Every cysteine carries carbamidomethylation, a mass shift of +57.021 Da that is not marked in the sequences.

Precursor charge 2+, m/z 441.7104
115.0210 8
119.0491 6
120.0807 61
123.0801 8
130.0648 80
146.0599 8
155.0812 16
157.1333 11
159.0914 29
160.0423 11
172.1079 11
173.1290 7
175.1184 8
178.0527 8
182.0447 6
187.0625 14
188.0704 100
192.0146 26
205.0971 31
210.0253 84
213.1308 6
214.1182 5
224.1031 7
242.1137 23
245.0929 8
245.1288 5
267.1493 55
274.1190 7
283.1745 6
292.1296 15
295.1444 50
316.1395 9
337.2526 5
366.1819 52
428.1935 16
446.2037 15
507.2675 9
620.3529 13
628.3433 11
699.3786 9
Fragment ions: 205.0971 = y1+, 292.1296 = y2+, 446.2037 = y4+, 295.1444 = b2+, 366.1819 = b3+, 274.1190 = y2-H2O+, 428.1935 = y4-H2O+, 267.1493 = a2+, 224.1031 = PGS-H2O internal, 242.1137 = PGS internal, 120.0807 = imm. F, 159.0914 = imm. W
Candidates, best first: {"FFAAPGSW": "confident"}
Formula: C45H55N9O10
Mass error: -1.1 ppm
Matched intensity: 42%
Bonds covered: 5 of 7
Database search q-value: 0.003
From protein: Uncharacterized protein Rv0814c (sseC2, P0CG95)
Residues: 63-70
Species: Mycobacterium tuberculosis
Order not fixed by the main ion series: P5-G6

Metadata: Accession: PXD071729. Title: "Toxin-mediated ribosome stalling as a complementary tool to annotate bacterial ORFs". Derived from Mycobacterium tuberculosis H37Rv. The digest was prepared with trypsin. Source instrument: Orbitrap Eclipse.